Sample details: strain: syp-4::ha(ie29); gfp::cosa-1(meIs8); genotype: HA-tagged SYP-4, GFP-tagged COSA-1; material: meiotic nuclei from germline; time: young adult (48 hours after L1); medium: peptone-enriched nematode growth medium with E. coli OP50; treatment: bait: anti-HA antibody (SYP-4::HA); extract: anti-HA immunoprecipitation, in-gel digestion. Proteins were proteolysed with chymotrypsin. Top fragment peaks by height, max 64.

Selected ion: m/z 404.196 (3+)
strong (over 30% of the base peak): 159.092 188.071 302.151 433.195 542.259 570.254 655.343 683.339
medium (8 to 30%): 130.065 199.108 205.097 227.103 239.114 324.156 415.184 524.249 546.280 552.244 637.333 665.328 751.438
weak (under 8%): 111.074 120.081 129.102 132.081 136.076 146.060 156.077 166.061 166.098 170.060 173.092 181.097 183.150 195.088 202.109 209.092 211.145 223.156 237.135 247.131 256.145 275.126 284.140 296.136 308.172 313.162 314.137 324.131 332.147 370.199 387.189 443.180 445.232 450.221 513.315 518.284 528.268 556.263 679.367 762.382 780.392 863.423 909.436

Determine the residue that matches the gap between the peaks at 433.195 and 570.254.
Between the peaks lies a gap of 137.059, matching histidine (H), for which the residue mass is 137.059.

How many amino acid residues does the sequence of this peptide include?
10 amino acid residues.

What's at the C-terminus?
Tryptophan, i.e. W.

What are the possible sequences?
HTGHHLPEPW
How sure: 99%

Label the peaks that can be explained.
159.09  Imm-W
183.15  int. LP-CO
195.09  int. GH
199.11  int. PE-CO
205.10  y1
209.09  int. PE-H2O
211.15  int. LP
227.10  int. PE
239.11  b2
247.13  int. HH-CO
275.13  int. HH
284.14  y2-H2O
296.14  b3
302.15  y2
324.16  int. PEP
332.15  int. GHH
415.18  b4-H2O
433.20  b4
445.23  int. GHHL
542.26  a5
552.24  b5-H2O
570.25  b5
655.34  a6
665.33  b6-H2O
683.34  b6
762.38  b7-H2O
780.39  b7
909.44  b8